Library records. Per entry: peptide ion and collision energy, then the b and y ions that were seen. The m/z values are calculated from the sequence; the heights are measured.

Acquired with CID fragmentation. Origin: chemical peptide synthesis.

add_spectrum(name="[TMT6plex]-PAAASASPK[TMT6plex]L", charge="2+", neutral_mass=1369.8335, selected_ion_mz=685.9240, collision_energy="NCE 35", peakList=[(398.260, 41, "b2"), (416.260, 3, "y6^2"), (451.779, 4, "y7^2"), (469.297, 61, "b3"), (487.298, 2, "y8^2"), (489.360, 5, "y2"), (522.816, 5, "y9^2"), (540.334, 54, "b4"), (586.413, 84, "y3"), (620.377, 100, "b9^2"), (627.366, 37, "b5"), (673.445, 47, "y4"), (698.403, 24, "b6"), (744.482, 28, "y5"), (785.435, 58, "b7"), (831.514, 66, "y6"), (902.551, 58, "y7"), (973.588, 30, "y8"), (1044.625, 11, "y9")])

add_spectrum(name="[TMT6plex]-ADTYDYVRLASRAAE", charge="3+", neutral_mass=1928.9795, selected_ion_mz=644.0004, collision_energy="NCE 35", peakList=[(219.098, 1, "y2"), (301.207, 3, "b1"), (416.234, 11, "b2"), (437.249, 1, "y8^2"), (446.236, 2, "y4"), (486.783, 2, "y9^2"), (517.282, 6, "b3"), (533.268, 8, "y5"), (568.315, 96, "y10^2"), (604.305, 13, "y6"), (607.306, 11, "b8^2"), (663.848, 2, "b9^2"), (680.345, 6, "b4"), (699.367, 6, "b10^2"), (707.360, 4, "y12^2"), (717.389, 19, "y7"), (742.883, 3, "b11^2"), (757.884, 29, "y13^2"), (795.372, 100, "b5"), (815.397, 4, "y14^2"), (856.452, 14, "b13^2"), (958.436, 13, "b6"), (972.559, 1, "y9"), (1057.504, 2, "b7")])

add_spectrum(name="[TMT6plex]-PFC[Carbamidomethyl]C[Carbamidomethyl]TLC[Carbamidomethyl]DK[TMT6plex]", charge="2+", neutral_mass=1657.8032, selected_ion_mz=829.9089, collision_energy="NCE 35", peakList=[(376.276, 100, "y1"), (474.291, 11, "b2"), (491.303, 5, "y2"), (513.252, 1, "y6^2"), (593.267, 2, "y7^2"), (634.322, 8, "b3"), (651.333, 17, "y3"), (764.417, 10, "y4"), (794.353, 9, "b4"), (865.465, 10, "y5"), (895.400, 9, "b5"), (1008.484, 14, "b6"), (1025.496, 11, "y6"), (1168.515, 10, "b7"), (1185.526, 13, "y7"), (1283.542, 77, "b8"), (1332.595, 4, "y8")])

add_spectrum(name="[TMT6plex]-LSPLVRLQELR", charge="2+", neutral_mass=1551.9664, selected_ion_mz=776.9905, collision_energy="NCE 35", peakList=[(288.203, 49, "y2"), (343.254, 9, "b1"), (417.246, 1, "y3"), (430.286, 12, "b2"), (545.304, 1, "y4"), (562.351, 7, "y9^2"), (568.871, 1, "b8^2"), (605.867, 5, "y10^2"), (633.393, 14, "b9^2"), (640.423, 7, "b4"), (658.388, 7, "y5"), (689.935, 22, "b10^2"), (739.492, 7, "b5"), (814.489, 3, "y6"), (895.593, 5, "b6"), (1008.677, 1, "b7"), (1123.695, 7, "y9"), (1136.735, 4, "b8"), (1210.727, 5, "y10"), (1265.778, 100, "b9"), (1378.862, 22, "b10")])

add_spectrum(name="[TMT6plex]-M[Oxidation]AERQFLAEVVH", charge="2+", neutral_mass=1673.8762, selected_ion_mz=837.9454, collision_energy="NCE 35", peakList=[(255.145, 3, "y2"), (354.214, 2, "y3"), (483.256, 1, "y4"), (554.293, 3, "y5"), (577.285, 2, "b3"), (596.821, 2, "b8^2"), (649.846, 29, "y11^2"), (661.342, 27, "b9^2"), (667.377, 2, "y6"), (710.876, 66, "b10^2"), (733.386, 1, "b4"), (760.411, 100, "b11^2"), (814.446, 3, "y7"), (1008.513, 1, "b6"), (1098.605, 5, "y9"), (1121.598, 4, "b7"), (1192.635, 3, "b8"), (1298.685, 2, "y11"), (1321.677, 6, "b9"), (1420.746, 10, "b10"), (1519.814, 22, "b11")])

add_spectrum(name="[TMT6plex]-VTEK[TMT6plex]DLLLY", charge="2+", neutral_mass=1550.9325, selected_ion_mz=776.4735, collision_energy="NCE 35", peakList=[(329.239, 3, "b1"), (430.286, 1, "b2"), (458.797, 2, "b4^2"), (516.310, 69, "b5^2"), (559.329, 4, "b3"), (572.853, 34, "b6^2"), (629.395, 100, "b7^2"), (685.937, 98, "b8^2"), (993.618, 4, "y6"), (1031.614, 1, "b5"), (1122.661, 2, "y7"), (1144.698, 1, "b6"), (1223.708, 7, "y8"), (1257.782, 2, "b7")])

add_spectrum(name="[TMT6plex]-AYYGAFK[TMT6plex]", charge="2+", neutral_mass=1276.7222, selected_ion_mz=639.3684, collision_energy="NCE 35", peakList=[(301.207, 59, "b1"), (376.276, 51, "y1"), (464.271, 63, "b2"), (489.268, 4, "y6^2"), (523.344, 45, "y2"), (594.381, 36, "y3"), (627.334, 100, "b3"), (651.403, 82, "y4"), (684.355, 34, "b4"), (755.393, 33, "b5"), (814.466, 92, "y5"), (902.461, 29, "b6"), (977.529, 82, "y6")])

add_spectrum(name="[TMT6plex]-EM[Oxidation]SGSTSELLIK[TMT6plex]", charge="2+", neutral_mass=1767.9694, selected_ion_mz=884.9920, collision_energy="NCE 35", peakList=[(376.276, 100, "y1"), (489.360, 67, "y2"), (602.444, 33, "y3"), (715.528, 67, "y4"), (844.570, 100, "y5"), (1054.456, 33, "b8"), (1280.624, 67, "b10"), (1393.708, 67, "b11")])

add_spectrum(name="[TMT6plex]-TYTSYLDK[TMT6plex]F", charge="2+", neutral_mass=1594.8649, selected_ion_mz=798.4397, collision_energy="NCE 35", peakList=[(331.218, 9, "b1"), (376.231, 3, "y4^2"), (494.281, 10, "b2"), (523.344, 100, "y2"), (551.803, 3, "y7^2"), (595.329, 12, "b3"), (633.334, 3, "y8^2"), (638.371, 12, "y3"), (682.361, 10, "b4"), (715.900, 31, "b8^2"), (751.455, 12, "y4"), (845.424, 11, "b5"), (914.518, 12, "y5"), (958.508, 13, "b6"), (1001.551, 18, "y6"), (1073.535, 100, "b7"), (1102.598, 17, "y7"), (1265.661, 16, "y8")])

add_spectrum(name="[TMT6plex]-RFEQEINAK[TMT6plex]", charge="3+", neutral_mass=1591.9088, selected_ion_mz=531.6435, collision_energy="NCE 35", peakList=[(188.642, 1, "y1^2"), (193.639, 4, "b1^2"), (267.173, 2, "b2^2"), (281.182, 1, "y3^2"), (331.695, 37, "b3^2"), (376.276, 74, "y1"), (386.271, 5, "b1"), (395.724, 14, "b4^2"), (402.245, 1, "y5^2"), (447.313, 55, "y2"), (460.245, 93, "b5^2"), (466.274, 1, "y6^2"), (516.787, 47, "b6^2"), (561.356, 100, "y3"), (573.809, 68, "b7^2"), (609.327, 20, "b8^2"), (662.382, 5, "b3"), (674.440, 33, "y4"), (790.441, 4, "b4"), (803.482, 7, "y5"), (919.484, 13, "b5"), (931.541, 7, "y6"), (1032.568, 5, "b6"), (1060.584, 1, "y7"), (1146.610, 2, "b7"), (1217.648, 1, "b8")])

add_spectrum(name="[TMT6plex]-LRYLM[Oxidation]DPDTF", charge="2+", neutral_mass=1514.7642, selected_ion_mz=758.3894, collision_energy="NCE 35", peakList=[(267.134, 1, "y2"), (343.254, 2, "b1"), (461.773, 4, "b5^2"), (479.214, 18, "y4"), (499.355, 1, "b2"), (519.286, 100, "b6^2"), (567.813, 2, "b7^2"), (587.266, 1, "y9^2"), (625.326, 48, "b8^2"), (662.419, 2, "b3"), (675.850, 32, "b9^2"), (741.276, 8, "y6"), (775.503, 2, "b4"), (922.538, 2, "b5"), (1037.565, 27, "b6")])

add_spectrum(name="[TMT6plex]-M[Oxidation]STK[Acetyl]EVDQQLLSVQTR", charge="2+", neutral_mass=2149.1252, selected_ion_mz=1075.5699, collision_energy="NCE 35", peakList=[(377.206, 10, "b1"), (404.225, 37, "y3"), (464.238, 9, "b2"), (472.780, 1, "y8^2"), (503.294, 29, "y4"), (536.809, 1, "y9^2"), (565.285, 8, "b3"), (590.326, 100, "y5"), (643.857, 7, "y11^2"), (667.827, 6, "b9^2"), (703.410, 49, "y6"), (724.369, 10, "b10^2"), (735.391, 20, "b4"), (793.431, 1, "y13^2"), (816.494, 35, "y7"), (864.433, 34, "b5"), (873.961, 4, "b13^2"), (937.990, 2, "b14^2"), (944.552, 27, "y8"), (963.502, 33, "b6"), (988.514, 3, "b15^2"), (1072.611, 2, "y9"), (1078.529, 9, "b7"), (1187.638, 53, "y10"), (1206.587, 11, "b8"), (1286.706, 41, "y11"), (1334.646, 12, "b9"), (1415.749, 18, "y12"), (1447.730, 14, "b10"), (1560.814, 20, "b11"), (1585.854, 18, "y13"), (1647.846, 5, "b12"), (1686.902, 6, "y14"), (1746.915, 1, "b13"), (1773.934, 8, "y15"), (1976.021, 2, "b15")])

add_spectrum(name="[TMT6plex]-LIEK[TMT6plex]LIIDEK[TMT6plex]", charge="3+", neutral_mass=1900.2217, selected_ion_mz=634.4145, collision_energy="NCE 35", peakList=[(343.254, 10, "b1"), (367.218, 2, "y4^2"), (376.276, 23, "y1"), (456.338, 6, "b2"), (471.823, 13, "b4^2"), (480.302, 2, "y6^2"), (505.318, 59, "y2"), (528.365, 41, "b5^2"), (584.907, 68, "b6^2"), (585.381, 48, "b3"), (620.345, 42, "y3"), (641.449, 11, "b7^2"), (658.931, 9, "y7^2"), (698.963, 100, "b8^2"), (723.453, 11, "y8^2"), (733.429, 34, "y4"), (763.484, 13, "b9^2"), (779.995, 15, "y9^2"), (846.513, 7, "y5"), (942.639, 2, "b4"), (959.597, 3, "y6"), (1055.723, 2, "b5"), (1168.807, 2, "b6"), (1281.891, 1, "b7"), (1396.918, 1, "b8")])